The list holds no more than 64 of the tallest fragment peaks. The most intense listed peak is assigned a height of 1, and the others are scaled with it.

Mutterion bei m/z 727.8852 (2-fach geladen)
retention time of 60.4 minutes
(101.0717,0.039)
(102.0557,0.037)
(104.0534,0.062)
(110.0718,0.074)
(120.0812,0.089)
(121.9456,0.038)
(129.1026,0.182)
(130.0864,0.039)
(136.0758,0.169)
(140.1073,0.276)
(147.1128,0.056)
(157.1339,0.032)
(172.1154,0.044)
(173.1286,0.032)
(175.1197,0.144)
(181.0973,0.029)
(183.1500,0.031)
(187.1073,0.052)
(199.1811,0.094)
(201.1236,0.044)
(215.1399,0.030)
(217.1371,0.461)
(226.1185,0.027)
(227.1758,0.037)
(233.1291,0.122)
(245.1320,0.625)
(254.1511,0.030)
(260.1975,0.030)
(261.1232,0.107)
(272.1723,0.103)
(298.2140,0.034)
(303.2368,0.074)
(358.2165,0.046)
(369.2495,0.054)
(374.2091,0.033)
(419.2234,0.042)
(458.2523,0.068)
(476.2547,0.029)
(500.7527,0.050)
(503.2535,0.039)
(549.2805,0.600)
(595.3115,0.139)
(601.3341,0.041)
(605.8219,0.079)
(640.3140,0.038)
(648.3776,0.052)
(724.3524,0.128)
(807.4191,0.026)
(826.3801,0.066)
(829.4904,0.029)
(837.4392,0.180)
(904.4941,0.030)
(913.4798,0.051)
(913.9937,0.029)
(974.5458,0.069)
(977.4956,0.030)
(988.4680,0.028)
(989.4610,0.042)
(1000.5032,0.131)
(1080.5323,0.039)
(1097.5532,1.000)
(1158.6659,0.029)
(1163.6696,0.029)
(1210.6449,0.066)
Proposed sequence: MLIPYIEHWPR - 0.99
Explained intensity: 72% | Bond coverage: 9 of 10 | Protein: Ubiquinone biosynthesis protein COQ9, mitochondrial (COQ9, O75208) | Position in protein: 192-202 | Protein's organism: Homo sapiens | Order not shown by the fragments: M1-L2
Ion assignments:
ion	m/z
immonium E	102.0557
immonium M	104.0534
immonium H	110.0718
immonium Y	136.0758
y1	175.1197
int LI-CO	199.1811
a2	217.1371
int LI	227.1758
int PY-CO	233.1291
b2	245.1320
int PY	261.1232
y2	272.1723
b3	358.2165
int IPY	374.2091
y6 2+	419.2234
y3	458.2523
y7 2+	500.7527
int PYIE	503.2535
y8 2+	549.2805
y4	595.3115
y9 2+	605.8219
int PYIEH	640.3140
y5	724.3524
y6	837.4392
y7	1000.5032
y8-NH3	1080.5323
y8	1097.5532
y9	1210.6449

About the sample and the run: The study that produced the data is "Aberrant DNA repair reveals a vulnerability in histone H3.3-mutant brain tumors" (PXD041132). Derived from Homo sapiens. Conditions of this sample: strain: U2OS; material: cells (histone gel bands from total extract). Proteolysis was carried out with trypsin. Acquisition details: instrument Q Exactive HF, fragmentation HCD.